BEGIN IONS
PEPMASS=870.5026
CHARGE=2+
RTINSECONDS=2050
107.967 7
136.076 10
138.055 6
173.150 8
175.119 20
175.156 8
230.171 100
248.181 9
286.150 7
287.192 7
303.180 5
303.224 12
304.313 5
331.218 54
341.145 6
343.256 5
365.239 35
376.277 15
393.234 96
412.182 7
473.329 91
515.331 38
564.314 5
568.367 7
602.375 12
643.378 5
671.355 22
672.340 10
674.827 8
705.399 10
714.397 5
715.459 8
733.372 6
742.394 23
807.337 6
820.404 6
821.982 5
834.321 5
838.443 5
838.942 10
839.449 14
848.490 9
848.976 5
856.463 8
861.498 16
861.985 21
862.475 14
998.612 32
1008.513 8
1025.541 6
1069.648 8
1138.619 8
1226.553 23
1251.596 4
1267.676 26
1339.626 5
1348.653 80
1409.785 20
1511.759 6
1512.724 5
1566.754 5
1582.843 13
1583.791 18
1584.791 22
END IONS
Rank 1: (+229.16)-TPNEAPSVLEPK(+229.16)
Estimated confidence: confident, 99%
Lower-ranked matches: none
Molecular formula: C72[13C]8H132N16[15N]2O24 | Calculated monoisotopic mass: 1738.9871 Da | Explained intensity: 48% | Cleavages seen: 8 of 11 | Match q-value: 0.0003
Peak labels:
cleaved tag	230.17
a(1)	303.22
b(1)	331.22
internal PNE	341.15
y(1)	376.28
internal PNEA	412.18
y(2)	473.33
y(3)	602.38
b(4)	671.36
y(11) 2+	705.40
a(5)	714.40
y(4)	715.46
b(5)	742.39
b(6)	839.45
precursor-H2O 2+	861.50
precursor-NH3 2+	861.99
y(7)	998.61
b(8)-NH3	1008.51
b(8)	1025.54
y(8)	1069.65
b(10)	1267.68
y(11)	1409.79
Apparently also in the isolation window: (+229.16)-YPGGESYQDLVQR (2+), giving y(1) 175.12, y(2) 303.18, y(4) 515.33, b(5) 733.37, b(6) 820.40, b(9) 1226.55, y(11) 1251.60, y(12) 1348.65

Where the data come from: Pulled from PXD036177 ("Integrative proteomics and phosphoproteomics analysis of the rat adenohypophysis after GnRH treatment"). The sample was taken from Rattus norvegicus. Sample details: material: adenohypophysis; multiplexed conditions: negative control and GnRH (gonadorelin) treated. Peptides were generated by digestion with trypsin. Measured on Q Exactive HF (HCD).